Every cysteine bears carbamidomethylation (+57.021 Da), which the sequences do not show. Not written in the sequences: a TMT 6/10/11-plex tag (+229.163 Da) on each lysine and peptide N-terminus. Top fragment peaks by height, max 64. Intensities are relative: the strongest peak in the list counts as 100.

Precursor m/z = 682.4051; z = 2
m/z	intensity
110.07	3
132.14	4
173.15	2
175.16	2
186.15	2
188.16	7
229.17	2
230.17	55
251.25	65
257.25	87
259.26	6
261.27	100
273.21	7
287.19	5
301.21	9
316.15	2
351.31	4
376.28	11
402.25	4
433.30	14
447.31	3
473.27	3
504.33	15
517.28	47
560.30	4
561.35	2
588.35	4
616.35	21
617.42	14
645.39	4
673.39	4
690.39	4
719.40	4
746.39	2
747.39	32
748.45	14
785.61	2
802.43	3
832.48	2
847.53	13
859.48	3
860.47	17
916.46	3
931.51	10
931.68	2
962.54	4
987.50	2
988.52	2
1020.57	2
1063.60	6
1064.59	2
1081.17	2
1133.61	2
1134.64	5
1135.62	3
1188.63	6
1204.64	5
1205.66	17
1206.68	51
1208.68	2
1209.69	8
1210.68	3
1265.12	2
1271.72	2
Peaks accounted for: 230.17 [intact tag] | 517.28 [b3+] | 747.39 [b5+] | 616.35 [b4+] | 860.47 [b6+] | 504.33 [y3+] | 433.30 [y2+] | 617.42 [y4+] | 748.45 [y5+] | 847.53 [y6+] | 376.28 [y1+] | 931.51 [b7+] | 301.21 [b1+] | 273.21 [a1+] | 1063.60 [y8+] | 588.35 [a4+] | 719.40 [a5+] | 402.25 [b2+] | 473.27 [y7-NH3++] | 316.15 [internal TDV] | 832.48 [a6+]
Candidate sequences:
* ATDVMLAGK - 99%
Precursor error: +0.7 ppm | Bond coverage: 8 of 8 | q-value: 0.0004 | Protein's organism: Mytilus galloprovincialis | Observed mass: 1362.796 Da

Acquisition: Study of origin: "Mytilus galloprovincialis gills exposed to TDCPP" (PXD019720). Taxonomy: Mytilus galloprovincialis. Experimental condition: run type: fraction series; material: gills; mixed conditions: control, solvent control (acetone) and TDCPP 10 µg/L at 7 and 28 days; extract: high pH reversed-phase peptide fraction; fraction: fraction 5. For digestion, trypsin was used. Instrument = LTQ Orbitrap Elite.